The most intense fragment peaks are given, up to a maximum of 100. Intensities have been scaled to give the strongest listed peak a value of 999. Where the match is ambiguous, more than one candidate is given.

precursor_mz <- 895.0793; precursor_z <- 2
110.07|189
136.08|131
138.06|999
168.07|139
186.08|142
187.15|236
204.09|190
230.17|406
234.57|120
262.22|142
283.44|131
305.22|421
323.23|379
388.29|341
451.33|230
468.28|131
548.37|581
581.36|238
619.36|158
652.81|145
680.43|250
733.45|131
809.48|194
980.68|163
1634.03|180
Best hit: (tmtpro)-YLVEK(tmtpro)PK(tmtpro)
Est. probability: 0.99
Elemental formula: C66[13C]21H144N12[15N]6O20
Calculated monoisotopic mass: 1788.1331 Da
Share of listed intensity explained: 37%
Bond coverage: 6 of 6
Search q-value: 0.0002
Species: Mus musculus
Neutral mass: 1788.144 Da
Order not fixed by the main ion series: none
Peak assignments:
548.37: y2
305.22: whole tag
680.43: b3
581.36: b2
451.33: y1
809.48: b4
980.68: y3
468.28: b1
136.08: Y immonium

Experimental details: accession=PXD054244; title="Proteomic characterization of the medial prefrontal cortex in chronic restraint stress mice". Species sampled: Mus musculus. Sample conditions: material: medial prefrontal cortex. The sample was digested using trypsin. Instrument: Orbitrap Fusion Lumos.